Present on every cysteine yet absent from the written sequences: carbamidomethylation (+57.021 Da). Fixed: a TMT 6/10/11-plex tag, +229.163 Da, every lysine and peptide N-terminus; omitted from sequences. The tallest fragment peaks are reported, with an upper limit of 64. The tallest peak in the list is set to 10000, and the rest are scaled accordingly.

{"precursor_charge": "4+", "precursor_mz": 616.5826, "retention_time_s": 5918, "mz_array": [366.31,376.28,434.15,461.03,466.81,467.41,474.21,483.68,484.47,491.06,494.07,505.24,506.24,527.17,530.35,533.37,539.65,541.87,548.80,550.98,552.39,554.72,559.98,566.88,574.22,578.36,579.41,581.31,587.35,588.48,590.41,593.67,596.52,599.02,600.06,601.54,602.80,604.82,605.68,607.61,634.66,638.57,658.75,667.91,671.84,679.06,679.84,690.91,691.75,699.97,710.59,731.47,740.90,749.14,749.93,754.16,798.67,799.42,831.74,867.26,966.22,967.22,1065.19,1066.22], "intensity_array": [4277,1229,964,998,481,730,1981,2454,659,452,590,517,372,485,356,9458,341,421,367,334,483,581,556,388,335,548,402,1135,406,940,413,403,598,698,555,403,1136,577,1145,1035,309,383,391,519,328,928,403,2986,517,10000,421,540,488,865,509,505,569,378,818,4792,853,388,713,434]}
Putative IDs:
1. YDDMLVVPIIENTPEEK [99%]
Modifications: only the fixed ones
Theoretical neutral mass: 2462.3020 Da
Intensity explained: 57%
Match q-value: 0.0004
Organism: Mus musculus
Order taken from the database: Y1-M4, P8-T13, P14-E15
Fragment assignments: y4(2+) (366.31); y1 (376.28); b5(2+) (434.15); b6(2+) (483.68); y2 (505.24); b7(2+) (533.37); y10-H2O(2+) (690.91); y10(2+) (699.97); y11(2+) (749.14); b4 (754.16); b5 (867.26); b6 (966.22); b6 13C (967.22)

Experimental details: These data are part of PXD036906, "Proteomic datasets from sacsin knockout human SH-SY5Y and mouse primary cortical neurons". Sample species: Mus musculus. The proteins were cleaved with trypsin. Fragment ions were generated by CID. MS2 resolution: low (0.5 m/z tolerance).